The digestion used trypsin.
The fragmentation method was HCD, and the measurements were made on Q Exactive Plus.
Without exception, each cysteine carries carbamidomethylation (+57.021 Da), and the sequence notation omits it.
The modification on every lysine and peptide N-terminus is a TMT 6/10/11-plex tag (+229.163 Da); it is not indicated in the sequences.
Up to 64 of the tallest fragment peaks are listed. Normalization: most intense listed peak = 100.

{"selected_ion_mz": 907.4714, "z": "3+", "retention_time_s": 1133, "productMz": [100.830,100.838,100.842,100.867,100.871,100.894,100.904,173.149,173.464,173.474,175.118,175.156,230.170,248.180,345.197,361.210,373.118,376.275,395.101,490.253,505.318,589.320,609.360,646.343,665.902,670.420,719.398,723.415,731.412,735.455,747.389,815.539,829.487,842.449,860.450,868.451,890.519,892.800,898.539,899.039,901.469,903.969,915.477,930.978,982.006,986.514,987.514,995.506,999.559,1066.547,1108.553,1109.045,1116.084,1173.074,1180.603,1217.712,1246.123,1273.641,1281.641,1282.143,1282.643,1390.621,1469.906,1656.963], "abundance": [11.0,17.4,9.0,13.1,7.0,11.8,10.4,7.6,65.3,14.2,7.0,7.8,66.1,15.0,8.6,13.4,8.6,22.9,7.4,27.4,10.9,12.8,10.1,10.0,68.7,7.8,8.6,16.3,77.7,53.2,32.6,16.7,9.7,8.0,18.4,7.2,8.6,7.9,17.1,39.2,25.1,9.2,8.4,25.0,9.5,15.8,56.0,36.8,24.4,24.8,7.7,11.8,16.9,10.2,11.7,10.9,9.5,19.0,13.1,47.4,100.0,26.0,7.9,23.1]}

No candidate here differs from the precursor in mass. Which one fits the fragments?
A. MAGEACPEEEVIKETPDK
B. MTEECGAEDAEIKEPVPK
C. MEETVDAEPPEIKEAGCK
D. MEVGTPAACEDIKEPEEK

D fits best. Ion matches (b and y): 4 for A, 4 for B, 6 for C and 24 for D.

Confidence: almost certain, 99%
Explained peaks:
376.275 → y1+
505.318 → y2+
731.412 → y4+
860.450 → y5+
1217.712 → y6+
609.360 → y6++
665.902 → y7++
723.415 → y8++
987.514 → y13++
1066.547 → y15++
1116.084 → y16++
1180.603 → y17++
361.210 → b1+
490.253 → b2+
589.320 → b3+
646.343 → b4+
747.389 → b5+
915.477 → b7+
986.514 → b8+
1390.621 → b11+
930.978 → b13++
995.506 → b14++
1108.553 → b16++
1173.074 → b17++
842.449 → y5-H2O+
719.398 → a5+
901.469 → precursor-H2O+++
230.170 → whole tag
1109.045 → b16++ iso1